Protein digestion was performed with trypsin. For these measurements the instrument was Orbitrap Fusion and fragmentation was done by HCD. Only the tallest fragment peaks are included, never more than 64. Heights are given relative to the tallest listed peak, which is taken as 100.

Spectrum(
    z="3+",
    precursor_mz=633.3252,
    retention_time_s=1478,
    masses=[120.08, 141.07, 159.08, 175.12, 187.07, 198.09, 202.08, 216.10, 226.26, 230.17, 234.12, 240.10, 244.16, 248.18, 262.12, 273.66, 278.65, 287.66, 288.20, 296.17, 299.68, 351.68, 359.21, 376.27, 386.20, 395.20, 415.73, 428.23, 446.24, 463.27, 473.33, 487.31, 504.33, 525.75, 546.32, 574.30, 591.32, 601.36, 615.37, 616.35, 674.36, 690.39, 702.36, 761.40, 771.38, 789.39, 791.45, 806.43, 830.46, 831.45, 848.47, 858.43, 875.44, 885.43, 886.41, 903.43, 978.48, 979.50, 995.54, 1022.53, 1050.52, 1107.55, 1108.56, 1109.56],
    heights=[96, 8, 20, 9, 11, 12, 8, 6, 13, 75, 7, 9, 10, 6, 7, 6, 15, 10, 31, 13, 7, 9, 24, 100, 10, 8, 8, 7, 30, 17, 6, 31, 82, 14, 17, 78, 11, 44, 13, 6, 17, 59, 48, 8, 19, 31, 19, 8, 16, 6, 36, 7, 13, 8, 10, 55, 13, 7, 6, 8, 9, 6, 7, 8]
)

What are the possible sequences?
(tmt)-ESQQSNFGTGEQK(tmt) (confidence 0.99)

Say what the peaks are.
376.27 (y1), 120.08 (immonium F), 504.33 (y2), 574.30 (b3), 230.17 (cleaved tag), 690.39 (y4), 903.43 (b6), 702.36 (b4), 848.47 (y6), 789.39 (b5), 487.31 (y2-NH3), 446.24 (b2), 359.21 (b1), 159.08 (int GT), 791.45 (y5), 771.38 (b5-H2O), 674.36 (a4), 546.32 (a3), 830.46 (y6-H2O), 875.44 (a6), 615.37 (y3-H2O), 198.09 (int SQ-H2O), 187.07 (int GE), 244.16 (y2-NH3^2), 886.41 (b6-NH3), 141.07 (int GT-H2O), 1109.56 (y8), 885.43 (b6-H2O), 202.08 (int SN), 415.73 (y6-H2O^2), 761.40 (a5), 262.12 (int NF), 234.12 (int NF-CO), 428.23 (b2-H2O), 995.54 (y7), 616.35 (y3-NH3), 216.10 (int SQ)

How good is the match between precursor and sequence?
The theoretical value, m/z 633.3267, yields a relative error of -2.4 ppm.

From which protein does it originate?
AF4/FMR2 family member 4 (AFF4, Q9UHB7), residues 351 to 363.

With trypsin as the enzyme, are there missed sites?
Missed sites: 0.